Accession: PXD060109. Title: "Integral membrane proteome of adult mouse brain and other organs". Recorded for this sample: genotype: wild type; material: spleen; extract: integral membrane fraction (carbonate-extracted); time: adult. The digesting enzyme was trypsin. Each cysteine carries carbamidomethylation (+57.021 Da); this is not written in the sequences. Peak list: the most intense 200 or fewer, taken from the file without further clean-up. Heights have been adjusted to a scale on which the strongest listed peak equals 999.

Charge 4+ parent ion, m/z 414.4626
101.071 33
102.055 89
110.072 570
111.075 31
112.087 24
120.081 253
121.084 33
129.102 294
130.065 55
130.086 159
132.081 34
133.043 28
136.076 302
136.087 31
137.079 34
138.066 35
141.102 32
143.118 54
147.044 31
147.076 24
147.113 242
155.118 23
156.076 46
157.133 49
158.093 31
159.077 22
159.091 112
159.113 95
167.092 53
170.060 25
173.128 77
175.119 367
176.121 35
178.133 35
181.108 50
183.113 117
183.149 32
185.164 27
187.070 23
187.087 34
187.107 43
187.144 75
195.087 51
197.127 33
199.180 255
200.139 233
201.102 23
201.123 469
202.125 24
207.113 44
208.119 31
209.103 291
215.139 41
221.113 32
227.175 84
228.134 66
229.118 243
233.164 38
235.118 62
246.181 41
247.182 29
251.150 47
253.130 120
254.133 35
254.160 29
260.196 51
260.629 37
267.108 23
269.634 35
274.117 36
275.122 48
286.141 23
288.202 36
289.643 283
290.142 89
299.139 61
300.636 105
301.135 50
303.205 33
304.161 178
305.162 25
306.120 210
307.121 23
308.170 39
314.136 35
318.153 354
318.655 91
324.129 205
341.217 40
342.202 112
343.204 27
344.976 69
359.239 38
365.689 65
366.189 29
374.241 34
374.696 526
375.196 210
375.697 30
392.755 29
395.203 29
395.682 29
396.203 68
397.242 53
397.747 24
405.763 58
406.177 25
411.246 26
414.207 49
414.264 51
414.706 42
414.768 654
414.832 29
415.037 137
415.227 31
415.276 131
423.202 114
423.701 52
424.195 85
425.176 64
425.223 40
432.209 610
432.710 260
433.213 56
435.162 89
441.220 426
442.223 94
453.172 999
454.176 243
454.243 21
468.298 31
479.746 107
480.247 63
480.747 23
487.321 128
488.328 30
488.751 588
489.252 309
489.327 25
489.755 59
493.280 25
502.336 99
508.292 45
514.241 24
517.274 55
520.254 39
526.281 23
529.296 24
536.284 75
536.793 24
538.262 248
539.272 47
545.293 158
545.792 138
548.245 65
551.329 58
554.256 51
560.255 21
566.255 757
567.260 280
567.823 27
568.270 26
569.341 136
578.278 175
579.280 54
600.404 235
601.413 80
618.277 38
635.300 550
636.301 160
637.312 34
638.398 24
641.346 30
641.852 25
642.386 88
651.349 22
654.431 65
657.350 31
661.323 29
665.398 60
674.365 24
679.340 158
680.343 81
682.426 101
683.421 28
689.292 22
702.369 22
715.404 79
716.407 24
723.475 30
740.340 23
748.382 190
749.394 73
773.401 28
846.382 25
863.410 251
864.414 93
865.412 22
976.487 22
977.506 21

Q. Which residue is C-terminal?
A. That is arginine (R).

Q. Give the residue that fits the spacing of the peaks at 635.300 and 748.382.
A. The match is leucine or isoleucine (L/I): gap 113.082, residue mass 113.084.

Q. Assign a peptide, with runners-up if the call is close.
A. {"HADEILLDLGHHER": "confident, 99%"}

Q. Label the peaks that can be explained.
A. 453.172 (b4) | 566.255 (b5) | 432.209 (y7++) | 488.751 (y8++) | 110.072 (immonium H) | 635.300 (y5) | 374.696 (y6++) | 201.123 (internal LD-CO) | 441.220 (y3) | 175.119 (y1) | 318.153 (y5++) | 489.252 (y8++ M+1) | 209.103 (b2) | 289.643 (y4++) | 567.260 (b5 M+1) | 432.710 (y7++ M+1) | 199.180 (internal IL-CO) | 863.410 (y7) | 538.262 (a5) | 229.118 (internal LD) | 454.176 (b4 M+1) | 375.196 (y6++ M+1) | 306.120 (b3-H2O) | 324.129 (b3) | 748.382 (y6) | 304.161 (y2) | 578.278 (y4) | 636.301 (y5 M+1) | 545.293 (y9++) | 679.340 (b6) | 545.792 (y9++ M+1) | 342.202 (internal LLD) | 479.746 (y8-H2O++) | 442.223 (y3 M+1) | 864.414 (y7 M+1) | 318.655 (y5++ M+1) | 290.142 (y4++ M+1) | 102.055 (immonium E) | 435.162 (b4-H2O) | 424.195 (y3-NH3) | 227.175 (internal IL) | 680.343 (b6 M+1) | 536.284 (y9-H2O++) | 365.689 (y6-H2O++) | 548.245 (b5-H2O) | 425.176 (a4) | 480.247 (y8-H2O++ M+1) | 489.755 (y8++ M+2) | 433.213 (y7++ M+2) | 579.280 (y4 M+1) | 167.092 (internal GH-CO) | 195.087 (internal GH) | 181.108 (a2) | 275.122 (internal HH) | 308.170 (internal LGH) | 618.277 (y5-NH3) | 176.121 (y1 M+1) | 221.113 (y3++) | 111.075 (immonium H M+1) | 158.093 (y1-NH3) | 657.350 (y11-H2O++) | 375.697 (y6++ M+2) | 661.323 (b6-H2O) | 366.189 (y6-H2O++ M+1) | 343.204 (internal LLD M+1) | 846.382 (y7-NH3) | 305.162 (y2 M+1) | 202.125 (internal LD-CO M+1) | 112.087 (immonium R-NH3) | 480.747 (y8-H2O++ M+2) | 307.121 (b3-H2O M+1) | 187.070 (internal AD) | 286.141 (internal DLG) | 267.108 (internal HE) | 976.487 (y8) | 159.077 (internal AD-CO) | 865.412 (y7 M+2) | 651.349 (a6)

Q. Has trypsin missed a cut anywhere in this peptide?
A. The peptide contains none.

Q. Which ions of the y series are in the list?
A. y1, y2, y3, y4, y5, y6, y7, y8 and y9.

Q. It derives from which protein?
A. Alpha-(1,6)-fucosyltransferase (Fut8, Q9WTS2), residues 148 to 161.

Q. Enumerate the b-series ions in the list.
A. b2, b3, b4, b5 and b6.